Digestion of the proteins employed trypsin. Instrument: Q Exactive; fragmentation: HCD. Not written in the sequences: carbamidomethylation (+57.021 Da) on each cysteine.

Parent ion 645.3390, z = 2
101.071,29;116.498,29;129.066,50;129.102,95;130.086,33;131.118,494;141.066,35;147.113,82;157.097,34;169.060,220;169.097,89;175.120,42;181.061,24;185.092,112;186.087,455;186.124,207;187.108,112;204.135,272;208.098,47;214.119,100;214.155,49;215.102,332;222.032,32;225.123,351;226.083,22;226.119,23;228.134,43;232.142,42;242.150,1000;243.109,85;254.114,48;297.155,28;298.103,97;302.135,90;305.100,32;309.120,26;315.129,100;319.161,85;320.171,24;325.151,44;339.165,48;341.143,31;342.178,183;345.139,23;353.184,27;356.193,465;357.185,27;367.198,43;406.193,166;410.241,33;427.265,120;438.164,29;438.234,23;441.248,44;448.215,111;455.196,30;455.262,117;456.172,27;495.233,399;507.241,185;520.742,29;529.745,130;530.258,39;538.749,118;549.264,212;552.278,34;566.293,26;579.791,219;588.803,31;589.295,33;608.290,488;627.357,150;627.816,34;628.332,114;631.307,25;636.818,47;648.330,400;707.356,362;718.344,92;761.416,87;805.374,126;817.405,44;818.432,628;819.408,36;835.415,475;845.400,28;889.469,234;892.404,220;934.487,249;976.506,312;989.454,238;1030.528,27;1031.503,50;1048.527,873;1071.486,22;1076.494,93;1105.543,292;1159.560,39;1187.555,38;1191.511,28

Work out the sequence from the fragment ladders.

In neutral form, the 2+ precursor at m/z 645.3390 has a mass of 1288.663 Da.

y series, reading in from the C-terminus, initial value water plus a proton (19.018):
y1 147.113: +128.095 = K
y2 204.135: +57.022 = G
y3 319.161: +115.026 = a gap consistent with D
y4 406.193: +87.032 = S
y5 507.241: +101.048 = T
y6 608.290: +101.049 = T
y7 707.356: +99.066 = V
y8 835.415: +128.059 = Q
y9 934.487: +99.072 = V
y10 1048.527: +114.040 = N
From the final y ion to the whole peptide (MH+): 241.14 = a mass that would fit L/I + Q

b series, N-terminal residue first, counted from a proton (1.007):
b2 242.150: +241.143 = a mass that would fit L/I + Q
b3 356.193: +114.043 = N
b4 455.262: +99.069 = V

That gives <241.143>NVQVTTS<115.026>GK; these steps do not settle the rest.

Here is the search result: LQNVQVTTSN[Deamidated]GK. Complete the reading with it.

LQ accounts for the 241.143 gap (calc. 241.143).
N[Deamidated] accounts for the 115.026 gap (calc. 115.027).
Peptide mass: 1288.662 Da (calculated).

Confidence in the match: near certain
Assigned peaks: imm. Q = 101.07 | y1-H2O = 129.10 | y1-NH3 = 130.09 | y1 = 147.11 | y2-H2O = 186.12 | y2-NH3 = 187.11 | y2 = 204.14 | int. NV = 214.12 | a2 = 214.16 | b2-NH3 = 225.12 | int. VQ = 228.13 | b2 = 242.15 | int. QN = 243.11 | y3-NH3 = 302.14 | y3 = 319.16 | b3-NH3 = 339.17 | int. QNV = 342.18 | b3 = 356.19 | y4 = 406.19 | a4 = 427.27 | b4-NH3 = 438.23 | int. NVQV = 441.25 | b4 = 455.26 | y5 = 507.24 | b5-NH3 = 566.29 | y11-H2O++ = 579.79 | y11++ = 588.80 | y6 = 608.29 | y7 = 707.36 | y8-H2O = 817.41 | y8 = 835.42 | y9 = 934.49 | y10-NH3 = 1031.50 | y10 = 1048.53 | y11-NH3 = 1159.56